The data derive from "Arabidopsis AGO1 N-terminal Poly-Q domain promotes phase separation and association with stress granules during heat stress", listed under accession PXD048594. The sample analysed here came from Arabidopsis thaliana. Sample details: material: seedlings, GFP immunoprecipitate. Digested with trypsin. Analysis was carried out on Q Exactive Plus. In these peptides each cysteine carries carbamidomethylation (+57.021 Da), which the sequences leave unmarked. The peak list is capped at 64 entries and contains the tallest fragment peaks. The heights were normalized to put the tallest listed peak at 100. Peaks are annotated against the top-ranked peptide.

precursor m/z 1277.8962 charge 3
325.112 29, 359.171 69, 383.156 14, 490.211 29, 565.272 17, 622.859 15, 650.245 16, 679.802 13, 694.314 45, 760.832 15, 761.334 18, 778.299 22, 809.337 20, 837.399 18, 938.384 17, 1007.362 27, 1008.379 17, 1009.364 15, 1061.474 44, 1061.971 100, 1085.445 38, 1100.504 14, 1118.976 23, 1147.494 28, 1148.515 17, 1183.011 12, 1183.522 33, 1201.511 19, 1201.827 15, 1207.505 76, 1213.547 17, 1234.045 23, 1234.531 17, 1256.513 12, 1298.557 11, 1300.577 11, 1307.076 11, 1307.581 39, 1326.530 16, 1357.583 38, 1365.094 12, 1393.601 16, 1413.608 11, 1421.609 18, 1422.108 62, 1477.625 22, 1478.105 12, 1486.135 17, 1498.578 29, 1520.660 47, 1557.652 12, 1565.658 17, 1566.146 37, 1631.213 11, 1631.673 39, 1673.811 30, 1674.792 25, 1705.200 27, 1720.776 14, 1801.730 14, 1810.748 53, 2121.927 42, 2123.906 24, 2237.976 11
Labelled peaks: 565.272 y4; 694.314 y5; 809.337 y6; 938.384 y7; 1085.445 y8; 1213.547 y9; 1300.577 y10; 1357.583 y11; 1520.660 y12; 760.832 y12^2; 1720.776 y14; 2121.927 y19; 1061.474 y19^2; 1118.976 y20^2; 1147.494 y21^2; 1183.011 y22^2; 1307.076 y24^2; 1421.609 y27^2; 1565.658 y29^2; 1298.557 y24-NH3^2; 1801.730 y33-NH3^2; 1201.511 b11-H2O; 1365.094 b27-H2O^2; 359.171 PNF internal; 490.211 PNFM internal; 650.245 PNFMC internal; 778.299 PNFMCQ internal; 761.334 y12^2 13C; 1061.971 y19^2 13C; 1183.522 y22^2 13C; 1566.146 y29^2 13C
Peptide: VIPNFMCQGGDFTAGN[Deamidated]GTGGESIYGSKFEDENFER
ID confidence: near certain, 98%
Runners-up: none in contention
Chemical formula: C165H239N43O59S2
Explained intensity: 53%
Cleavages seen: 17 of 34
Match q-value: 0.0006
Source protein: Peptidyl-prolyl cis-trans isomerase CYP18-3 (CYP18-3, P34790)
Position in protein: 63-97
Order taken from the database: V1-M6, C7-Q8, G9-D11, F12-T13, G17-E21, S22-I23, N32-R35